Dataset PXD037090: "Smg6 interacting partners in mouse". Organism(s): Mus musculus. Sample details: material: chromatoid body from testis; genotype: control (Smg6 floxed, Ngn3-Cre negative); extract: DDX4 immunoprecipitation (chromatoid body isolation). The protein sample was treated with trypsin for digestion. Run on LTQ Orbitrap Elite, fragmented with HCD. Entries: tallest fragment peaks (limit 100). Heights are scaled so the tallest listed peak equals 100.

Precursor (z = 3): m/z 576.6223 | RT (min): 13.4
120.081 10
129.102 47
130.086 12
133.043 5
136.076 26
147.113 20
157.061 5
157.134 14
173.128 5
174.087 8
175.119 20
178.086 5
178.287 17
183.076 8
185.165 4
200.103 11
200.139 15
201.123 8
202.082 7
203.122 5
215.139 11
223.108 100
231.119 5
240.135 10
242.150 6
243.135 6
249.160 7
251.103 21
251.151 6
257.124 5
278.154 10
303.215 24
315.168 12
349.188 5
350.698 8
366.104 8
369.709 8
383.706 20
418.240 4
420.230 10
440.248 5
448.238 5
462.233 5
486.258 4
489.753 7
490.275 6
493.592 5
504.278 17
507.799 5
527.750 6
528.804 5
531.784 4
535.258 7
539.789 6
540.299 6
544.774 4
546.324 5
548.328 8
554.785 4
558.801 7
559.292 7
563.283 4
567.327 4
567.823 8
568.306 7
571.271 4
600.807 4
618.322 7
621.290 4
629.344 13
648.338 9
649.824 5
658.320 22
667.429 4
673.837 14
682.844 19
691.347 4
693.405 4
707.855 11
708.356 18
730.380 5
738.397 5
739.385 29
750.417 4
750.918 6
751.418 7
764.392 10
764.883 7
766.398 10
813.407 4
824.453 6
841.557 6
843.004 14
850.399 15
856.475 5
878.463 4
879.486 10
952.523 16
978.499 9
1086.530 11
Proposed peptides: {"SYIEEKKSDLDAAMK": "high"}
Molecular formula: C74H122N18O27S
Monoisotopic mass: 1726.8448 Da
Intensity explained: 37%
Bonds covered: 11 of 14
Protein: RING finger protein 17 (Rnf17, Q99MV7)
Taxon: Mus musculus
Precursor neutral mass: 1726.845 Da
Order not fixed by the main ion series: S1-Y2, E5-K6, S8-D9
Ions assigned: 129.10: y1-H2O+, 130.09: y1-NH3+, 136.08: Y immonium, 147.11: y1+, 223.11: a2+, 251.10: b2+, 278.15: y2+, 349.19: y3+, 420.23: y4+, 489.75: y9++, 535.26: y5+, 618.32: y11++, 648.34: y6+, 673.84: y12-H2O++, 682.84: y12++, 730.38: y13-H2O++, 739.39: y13++, 850.40: y8+, 878.46: b7+, 978.50: y9+
Likely also present: NSLVTQDDYFKDKR (3+, m/z 576.96): 175.12: y1+, 202.08: b2+, 303.22: y2+, 315.17: b3+, 418.24: y3+, 693.41: y5+, 856.48: y6+, 1086.53: y8+